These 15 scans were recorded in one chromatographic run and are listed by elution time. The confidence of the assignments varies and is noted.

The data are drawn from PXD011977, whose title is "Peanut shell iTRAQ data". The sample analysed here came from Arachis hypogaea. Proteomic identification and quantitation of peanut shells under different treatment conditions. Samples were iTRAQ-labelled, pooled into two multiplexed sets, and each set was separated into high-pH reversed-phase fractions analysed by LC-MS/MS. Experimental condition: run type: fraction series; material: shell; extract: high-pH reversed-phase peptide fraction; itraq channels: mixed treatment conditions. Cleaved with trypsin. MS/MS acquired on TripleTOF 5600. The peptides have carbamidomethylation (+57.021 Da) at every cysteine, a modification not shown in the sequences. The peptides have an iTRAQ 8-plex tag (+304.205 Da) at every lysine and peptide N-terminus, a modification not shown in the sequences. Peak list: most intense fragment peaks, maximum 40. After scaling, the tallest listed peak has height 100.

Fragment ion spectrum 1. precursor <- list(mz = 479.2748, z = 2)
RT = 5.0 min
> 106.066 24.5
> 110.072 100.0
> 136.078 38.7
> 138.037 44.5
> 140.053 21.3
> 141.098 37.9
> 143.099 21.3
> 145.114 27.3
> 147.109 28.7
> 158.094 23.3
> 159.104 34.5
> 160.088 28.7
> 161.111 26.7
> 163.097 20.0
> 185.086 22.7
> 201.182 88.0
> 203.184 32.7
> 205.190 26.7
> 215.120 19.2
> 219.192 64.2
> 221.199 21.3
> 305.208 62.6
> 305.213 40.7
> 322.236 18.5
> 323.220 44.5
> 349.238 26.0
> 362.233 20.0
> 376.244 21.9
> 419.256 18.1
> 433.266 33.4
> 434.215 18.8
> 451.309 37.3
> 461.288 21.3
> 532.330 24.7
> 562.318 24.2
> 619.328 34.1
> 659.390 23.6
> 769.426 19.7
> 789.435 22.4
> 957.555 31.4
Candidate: unassigned

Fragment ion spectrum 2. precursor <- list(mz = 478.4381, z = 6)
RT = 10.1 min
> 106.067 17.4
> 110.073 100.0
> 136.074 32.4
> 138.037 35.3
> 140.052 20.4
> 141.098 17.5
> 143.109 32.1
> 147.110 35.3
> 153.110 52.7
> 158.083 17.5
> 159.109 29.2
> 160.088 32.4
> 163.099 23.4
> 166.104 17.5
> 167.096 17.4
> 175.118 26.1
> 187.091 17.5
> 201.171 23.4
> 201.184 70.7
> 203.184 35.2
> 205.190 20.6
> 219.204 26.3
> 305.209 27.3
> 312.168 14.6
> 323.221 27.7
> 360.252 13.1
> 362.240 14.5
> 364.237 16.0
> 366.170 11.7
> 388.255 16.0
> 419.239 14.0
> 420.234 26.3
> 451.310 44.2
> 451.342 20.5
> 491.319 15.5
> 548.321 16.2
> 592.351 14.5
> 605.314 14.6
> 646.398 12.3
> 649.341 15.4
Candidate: no peptide assigned

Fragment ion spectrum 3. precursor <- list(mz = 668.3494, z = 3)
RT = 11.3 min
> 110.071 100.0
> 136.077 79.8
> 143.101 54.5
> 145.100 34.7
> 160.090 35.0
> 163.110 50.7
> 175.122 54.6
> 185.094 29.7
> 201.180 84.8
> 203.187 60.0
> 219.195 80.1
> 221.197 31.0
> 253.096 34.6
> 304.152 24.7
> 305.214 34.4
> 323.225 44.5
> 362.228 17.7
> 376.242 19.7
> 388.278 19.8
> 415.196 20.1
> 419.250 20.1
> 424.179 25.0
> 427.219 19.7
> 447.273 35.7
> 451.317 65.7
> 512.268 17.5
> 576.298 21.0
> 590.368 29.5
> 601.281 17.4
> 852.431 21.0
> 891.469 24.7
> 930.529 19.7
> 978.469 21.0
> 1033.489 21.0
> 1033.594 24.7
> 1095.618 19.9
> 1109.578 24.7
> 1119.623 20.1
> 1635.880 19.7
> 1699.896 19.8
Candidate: no confident match

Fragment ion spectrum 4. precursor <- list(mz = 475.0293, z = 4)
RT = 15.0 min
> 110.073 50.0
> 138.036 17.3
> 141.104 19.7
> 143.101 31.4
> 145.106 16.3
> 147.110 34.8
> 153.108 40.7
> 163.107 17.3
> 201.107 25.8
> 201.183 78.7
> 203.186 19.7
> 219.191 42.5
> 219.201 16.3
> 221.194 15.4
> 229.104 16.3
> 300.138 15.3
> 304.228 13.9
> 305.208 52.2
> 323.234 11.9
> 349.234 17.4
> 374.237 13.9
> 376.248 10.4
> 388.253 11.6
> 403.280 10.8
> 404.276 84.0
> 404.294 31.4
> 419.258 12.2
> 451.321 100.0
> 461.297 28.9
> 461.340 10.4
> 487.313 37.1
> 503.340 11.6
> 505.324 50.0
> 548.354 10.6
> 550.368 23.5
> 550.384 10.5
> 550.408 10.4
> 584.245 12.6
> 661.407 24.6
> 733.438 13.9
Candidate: VTPMASQSIQVK [less likely]
Peak identities: {"y1": 451.321, "b1": 404.276, "b2": 505.324, "b2-18": 487.313, "y3-17": 661.407, "int. PMA": 300.138, "y2": 550.384}

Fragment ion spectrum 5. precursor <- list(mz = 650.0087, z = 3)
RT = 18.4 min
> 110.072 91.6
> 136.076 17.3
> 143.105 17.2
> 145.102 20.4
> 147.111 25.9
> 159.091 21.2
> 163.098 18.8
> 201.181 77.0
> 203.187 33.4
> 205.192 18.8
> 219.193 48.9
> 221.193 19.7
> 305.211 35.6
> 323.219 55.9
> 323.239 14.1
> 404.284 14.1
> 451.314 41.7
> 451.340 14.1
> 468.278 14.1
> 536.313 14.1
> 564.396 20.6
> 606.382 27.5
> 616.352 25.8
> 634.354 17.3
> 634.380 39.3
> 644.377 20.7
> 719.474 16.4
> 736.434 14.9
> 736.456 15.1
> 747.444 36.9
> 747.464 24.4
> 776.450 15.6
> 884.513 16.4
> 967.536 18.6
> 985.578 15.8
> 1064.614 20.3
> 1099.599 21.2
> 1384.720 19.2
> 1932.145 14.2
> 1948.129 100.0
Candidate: not identified

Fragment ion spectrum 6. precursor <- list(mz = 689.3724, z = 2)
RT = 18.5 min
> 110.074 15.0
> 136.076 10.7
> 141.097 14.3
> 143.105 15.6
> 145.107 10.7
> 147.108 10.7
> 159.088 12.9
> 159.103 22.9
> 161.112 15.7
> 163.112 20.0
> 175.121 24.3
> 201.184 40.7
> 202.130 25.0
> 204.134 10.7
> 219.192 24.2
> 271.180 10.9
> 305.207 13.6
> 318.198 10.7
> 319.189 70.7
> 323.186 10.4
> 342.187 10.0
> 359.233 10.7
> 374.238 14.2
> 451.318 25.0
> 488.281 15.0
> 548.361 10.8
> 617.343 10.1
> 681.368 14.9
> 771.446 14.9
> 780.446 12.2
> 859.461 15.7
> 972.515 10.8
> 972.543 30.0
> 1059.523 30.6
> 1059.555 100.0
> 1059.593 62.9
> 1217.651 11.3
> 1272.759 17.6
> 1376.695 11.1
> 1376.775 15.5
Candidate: no peptide assigned

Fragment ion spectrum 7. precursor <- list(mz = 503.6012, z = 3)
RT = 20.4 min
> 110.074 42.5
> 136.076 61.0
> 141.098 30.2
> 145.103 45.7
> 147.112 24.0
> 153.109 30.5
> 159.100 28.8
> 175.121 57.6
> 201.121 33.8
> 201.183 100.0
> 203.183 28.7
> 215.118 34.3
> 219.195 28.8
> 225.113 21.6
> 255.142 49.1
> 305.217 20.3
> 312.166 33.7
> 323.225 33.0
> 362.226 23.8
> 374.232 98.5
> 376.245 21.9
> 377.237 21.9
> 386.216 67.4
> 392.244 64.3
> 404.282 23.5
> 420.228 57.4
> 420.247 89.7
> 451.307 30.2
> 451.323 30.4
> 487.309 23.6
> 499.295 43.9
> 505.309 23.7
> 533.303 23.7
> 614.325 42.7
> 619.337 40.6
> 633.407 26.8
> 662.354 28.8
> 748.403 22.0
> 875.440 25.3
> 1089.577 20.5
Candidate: SLQNFDIGGPR picked at isotope +1 [highly likely]
Intensity explained: 26%
Peak identities: {"y4": 386.216, "b1": 392.244, "y1": 175.121, "y2-17": 255.142, "y5": 499.295, "y6": 614.325, "y3-17": 312.166, "y8": 875.440, "b2-18": 487.309}

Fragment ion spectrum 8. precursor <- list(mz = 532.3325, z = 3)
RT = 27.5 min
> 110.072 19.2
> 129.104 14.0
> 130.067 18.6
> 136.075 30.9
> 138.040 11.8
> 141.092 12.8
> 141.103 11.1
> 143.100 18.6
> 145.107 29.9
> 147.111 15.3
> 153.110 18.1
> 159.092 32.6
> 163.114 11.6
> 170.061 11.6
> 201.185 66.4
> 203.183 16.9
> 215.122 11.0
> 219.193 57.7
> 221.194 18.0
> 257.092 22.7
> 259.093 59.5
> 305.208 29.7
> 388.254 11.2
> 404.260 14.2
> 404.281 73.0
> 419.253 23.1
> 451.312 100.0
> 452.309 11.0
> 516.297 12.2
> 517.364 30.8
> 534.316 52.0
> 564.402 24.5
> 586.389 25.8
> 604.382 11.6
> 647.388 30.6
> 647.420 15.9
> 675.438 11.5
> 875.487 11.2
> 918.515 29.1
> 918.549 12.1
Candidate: VISAENLLK [highly likely]
Intensity explained: 28% | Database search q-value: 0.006
Peak identities: {"y1": 451.312, "b1": 404.281, "b2": 517.364, "b6": 918.515, "b3-18": 586.389, "y2": 564.402, "b4": 675.438}

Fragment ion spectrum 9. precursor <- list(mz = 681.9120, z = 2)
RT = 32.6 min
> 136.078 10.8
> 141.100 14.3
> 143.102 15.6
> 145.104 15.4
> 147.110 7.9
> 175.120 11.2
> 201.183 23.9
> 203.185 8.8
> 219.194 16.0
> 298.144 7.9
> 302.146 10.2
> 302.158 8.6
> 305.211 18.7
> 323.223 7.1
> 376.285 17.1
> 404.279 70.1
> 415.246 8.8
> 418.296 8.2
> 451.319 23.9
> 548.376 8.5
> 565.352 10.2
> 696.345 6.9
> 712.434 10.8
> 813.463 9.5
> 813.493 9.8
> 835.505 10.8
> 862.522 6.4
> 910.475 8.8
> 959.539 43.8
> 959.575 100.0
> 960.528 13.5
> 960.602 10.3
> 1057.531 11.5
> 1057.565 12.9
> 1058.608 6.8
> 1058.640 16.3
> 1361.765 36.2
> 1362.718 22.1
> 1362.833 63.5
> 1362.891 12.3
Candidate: VPGFLIVSAR [less likely]
Peak identities: {"y9": 959.575, "b1": 404.279, "precursor": 1362.833, "cleaved tag": 305.211, "a1": 376.285, "y1": 175.120, "y8": 862.522}

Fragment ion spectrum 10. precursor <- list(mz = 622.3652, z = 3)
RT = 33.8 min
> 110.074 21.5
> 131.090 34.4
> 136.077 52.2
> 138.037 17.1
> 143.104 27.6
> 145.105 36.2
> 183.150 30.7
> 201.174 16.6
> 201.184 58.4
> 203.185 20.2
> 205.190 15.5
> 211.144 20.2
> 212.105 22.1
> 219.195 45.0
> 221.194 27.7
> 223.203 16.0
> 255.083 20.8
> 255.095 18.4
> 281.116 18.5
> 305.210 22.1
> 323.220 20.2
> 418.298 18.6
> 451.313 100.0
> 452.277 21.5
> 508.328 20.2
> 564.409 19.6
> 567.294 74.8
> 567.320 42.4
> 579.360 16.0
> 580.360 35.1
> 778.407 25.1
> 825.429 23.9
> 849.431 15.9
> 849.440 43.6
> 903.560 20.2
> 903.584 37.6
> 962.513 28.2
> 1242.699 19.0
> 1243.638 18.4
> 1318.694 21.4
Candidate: FDPNALPLIEK [highly likely]
Intensity explained: 27% | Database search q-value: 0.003
Peak identities: {"y1": 451.313, "b5": 849.440, "y5": 903.584, "y2": 580.360, "b6": 962.513, "b4": 778.407, "cleaved tag": 305.210, "b1": 452.277}

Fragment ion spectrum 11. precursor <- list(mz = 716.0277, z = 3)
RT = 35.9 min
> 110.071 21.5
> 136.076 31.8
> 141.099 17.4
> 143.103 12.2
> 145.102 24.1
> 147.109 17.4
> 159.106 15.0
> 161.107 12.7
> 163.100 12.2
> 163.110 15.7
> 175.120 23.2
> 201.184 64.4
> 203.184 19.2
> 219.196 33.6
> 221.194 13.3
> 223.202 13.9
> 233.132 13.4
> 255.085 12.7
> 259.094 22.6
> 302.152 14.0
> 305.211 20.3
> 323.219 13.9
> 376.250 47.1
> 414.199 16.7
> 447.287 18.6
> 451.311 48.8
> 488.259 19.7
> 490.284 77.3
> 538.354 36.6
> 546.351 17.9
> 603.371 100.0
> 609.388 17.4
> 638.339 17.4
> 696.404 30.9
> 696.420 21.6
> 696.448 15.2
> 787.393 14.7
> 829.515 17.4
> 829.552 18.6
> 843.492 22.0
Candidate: VSCGEYHTAAISDK [about even]
Peak identities: {"y1": 451.311, "imm. Y": 136.076, "imm. H": 110.071, "cleaved tag": 305.211}

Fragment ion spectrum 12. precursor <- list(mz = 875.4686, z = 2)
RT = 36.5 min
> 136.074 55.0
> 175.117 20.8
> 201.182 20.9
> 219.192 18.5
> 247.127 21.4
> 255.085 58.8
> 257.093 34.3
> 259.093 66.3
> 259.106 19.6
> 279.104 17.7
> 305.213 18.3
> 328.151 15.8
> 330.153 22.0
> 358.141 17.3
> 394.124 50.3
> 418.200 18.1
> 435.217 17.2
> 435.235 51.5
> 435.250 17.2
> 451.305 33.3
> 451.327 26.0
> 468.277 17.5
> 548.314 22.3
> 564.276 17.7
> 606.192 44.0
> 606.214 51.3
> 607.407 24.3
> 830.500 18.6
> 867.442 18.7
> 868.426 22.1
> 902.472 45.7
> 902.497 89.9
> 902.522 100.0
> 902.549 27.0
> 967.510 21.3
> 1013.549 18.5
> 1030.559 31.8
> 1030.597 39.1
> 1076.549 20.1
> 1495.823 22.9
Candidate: not identified

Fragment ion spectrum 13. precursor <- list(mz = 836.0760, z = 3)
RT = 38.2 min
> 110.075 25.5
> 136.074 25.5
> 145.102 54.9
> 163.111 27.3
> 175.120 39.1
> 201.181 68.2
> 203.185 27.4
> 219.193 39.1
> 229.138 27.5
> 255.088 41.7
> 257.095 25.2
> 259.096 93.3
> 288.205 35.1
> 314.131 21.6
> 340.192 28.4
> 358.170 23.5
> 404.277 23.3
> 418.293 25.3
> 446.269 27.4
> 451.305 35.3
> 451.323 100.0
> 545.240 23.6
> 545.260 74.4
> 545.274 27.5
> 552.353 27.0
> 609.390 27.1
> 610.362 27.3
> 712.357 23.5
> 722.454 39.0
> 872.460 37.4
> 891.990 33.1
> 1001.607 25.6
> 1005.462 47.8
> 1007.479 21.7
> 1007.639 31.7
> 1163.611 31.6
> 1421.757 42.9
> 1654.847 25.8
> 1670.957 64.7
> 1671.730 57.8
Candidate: no reliable match

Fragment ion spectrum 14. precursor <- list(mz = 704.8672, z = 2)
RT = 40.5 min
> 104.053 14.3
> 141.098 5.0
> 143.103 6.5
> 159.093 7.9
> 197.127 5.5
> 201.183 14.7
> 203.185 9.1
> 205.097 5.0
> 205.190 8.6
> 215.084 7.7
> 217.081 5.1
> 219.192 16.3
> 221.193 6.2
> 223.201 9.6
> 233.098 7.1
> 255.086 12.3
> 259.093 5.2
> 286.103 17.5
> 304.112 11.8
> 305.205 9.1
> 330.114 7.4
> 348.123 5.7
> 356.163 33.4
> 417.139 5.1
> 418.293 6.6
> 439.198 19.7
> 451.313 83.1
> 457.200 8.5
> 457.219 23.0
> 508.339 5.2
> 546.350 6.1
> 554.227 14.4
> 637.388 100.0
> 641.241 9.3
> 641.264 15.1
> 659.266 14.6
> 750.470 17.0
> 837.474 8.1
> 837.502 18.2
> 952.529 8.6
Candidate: no confident match

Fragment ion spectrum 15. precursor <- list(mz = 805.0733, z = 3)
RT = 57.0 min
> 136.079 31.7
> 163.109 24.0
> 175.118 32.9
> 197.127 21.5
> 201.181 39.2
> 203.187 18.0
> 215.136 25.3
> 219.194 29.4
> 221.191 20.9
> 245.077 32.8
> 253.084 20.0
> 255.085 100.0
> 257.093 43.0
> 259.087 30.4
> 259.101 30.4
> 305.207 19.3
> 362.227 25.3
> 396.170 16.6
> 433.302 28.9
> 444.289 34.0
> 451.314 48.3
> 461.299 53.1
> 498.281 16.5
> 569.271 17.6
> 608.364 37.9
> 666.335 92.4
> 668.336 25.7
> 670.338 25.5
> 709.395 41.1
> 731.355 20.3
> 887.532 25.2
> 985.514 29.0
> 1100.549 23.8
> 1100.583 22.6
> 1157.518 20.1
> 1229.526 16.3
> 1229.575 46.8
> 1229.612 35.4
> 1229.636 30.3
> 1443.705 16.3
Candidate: FQELFRSAARDCVPQER [about even]
Peak identities: {"b3": 709.395, "y1": 175.118}